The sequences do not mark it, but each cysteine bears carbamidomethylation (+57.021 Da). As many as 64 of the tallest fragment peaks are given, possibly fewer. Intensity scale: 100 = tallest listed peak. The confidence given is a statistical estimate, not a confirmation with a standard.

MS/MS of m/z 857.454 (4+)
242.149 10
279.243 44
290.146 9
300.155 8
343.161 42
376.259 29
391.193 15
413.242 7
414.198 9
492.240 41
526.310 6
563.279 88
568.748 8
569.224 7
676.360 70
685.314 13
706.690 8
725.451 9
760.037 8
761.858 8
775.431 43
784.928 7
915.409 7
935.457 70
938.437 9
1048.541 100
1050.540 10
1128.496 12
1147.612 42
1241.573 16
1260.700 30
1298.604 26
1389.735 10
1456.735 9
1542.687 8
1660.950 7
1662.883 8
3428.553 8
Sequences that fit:
- NDLADGVNSGQGLGIEIIGTLQLVLCVLATTDR isolated at M+1 (fairly high, 85%)
PTMs: only the fixed ones
Elemental formula: C146H249N41O51S
Monoisotopic mass: 3424.7872 Da
Cleavages seen: 16 of 32
Precursor neutral mass: 3425.787 Da (M+1 peak)
Assignments: y2+ (290.146), y3+ (391.193), y4+ (492.240), y5+ (563.279), y6+ (676.360), y7+ (775.431), y8+ (935.457), y9+ (1048.541), y10+ (1147.612), y11+ (1260.700), b3+ (343.161), b4+ (414.198), b7+ (685.314), b12+ (1128.496), b13+ (1241.573), b14+ (1298.604), b6-NH3+ (569.224), int. LQ (242.149), int. DLA (300.155), int. LGIE (413.242)

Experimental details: This one is from Homo sapiens. The sample: material: lung tissue; clinical group: adjacent non-malignant lung tissue; method: nanoLC-MS/MS, Q Exactive Plus, data-dependent, label-free. Protease: trypsin. The spectra were recorded with HCD fragmentation.